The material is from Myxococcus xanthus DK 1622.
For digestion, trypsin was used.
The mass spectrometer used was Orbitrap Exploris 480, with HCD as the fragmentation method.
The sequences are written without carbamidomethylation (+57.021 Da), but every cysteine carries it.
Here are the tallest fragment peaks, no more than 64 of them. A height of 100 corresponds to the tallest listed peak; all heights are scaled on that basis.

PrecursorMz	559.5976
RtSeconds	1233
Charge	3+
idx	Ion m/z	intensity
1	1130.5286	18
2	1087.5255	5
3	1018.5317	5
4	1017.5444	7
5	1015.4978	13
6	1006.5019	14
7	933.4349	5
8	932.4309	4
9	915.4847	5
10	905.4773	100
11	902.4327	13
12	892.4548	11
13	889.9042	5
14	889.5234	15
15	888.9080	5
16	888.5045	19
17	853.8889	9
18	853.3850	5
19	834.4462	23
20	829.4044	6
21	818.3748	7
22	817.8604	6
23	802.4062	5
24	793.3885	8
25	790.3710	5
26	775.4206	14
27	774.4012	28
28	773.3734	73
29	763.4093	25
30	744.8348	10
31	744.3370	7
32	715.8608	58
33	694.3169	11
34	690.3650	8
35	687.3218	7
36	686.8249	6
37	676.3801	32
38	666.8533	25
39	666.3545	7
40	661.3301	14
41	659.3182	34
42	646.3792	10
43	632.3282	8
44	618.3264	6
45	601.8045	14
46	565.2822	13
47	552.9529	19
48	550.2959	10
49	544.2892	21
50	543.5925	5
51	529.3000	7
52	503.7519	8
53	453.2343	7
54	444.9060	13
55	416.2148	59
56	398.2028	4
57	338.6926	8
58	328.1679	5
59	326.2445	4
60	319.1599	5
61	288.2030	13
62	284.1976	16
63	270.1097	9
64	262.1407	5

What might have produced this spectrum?
MDIDDDRSSILPGDK [0.99]

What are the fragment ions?
262.1407 y(2) | 319.1599 y(3) | 416.2148 y(4) | 529.3000 y(5) | 544.2892 y(10) 2+ | 601.8045 y(11) 2+ | 659.3182 y(12) 2+ | 715.8608 y(13) 2+ | 773.3734 y(14) 2+ | 398.2028 y(4)-H2O | 270.1097 internal PGD
Likely co-fragmented peptide: VELEGETIVK/2 at m/z 558.81, with 646.3792 y(6) | 775.4206 y(7) | 888.5045 y(8) | 1017.5444 y(9)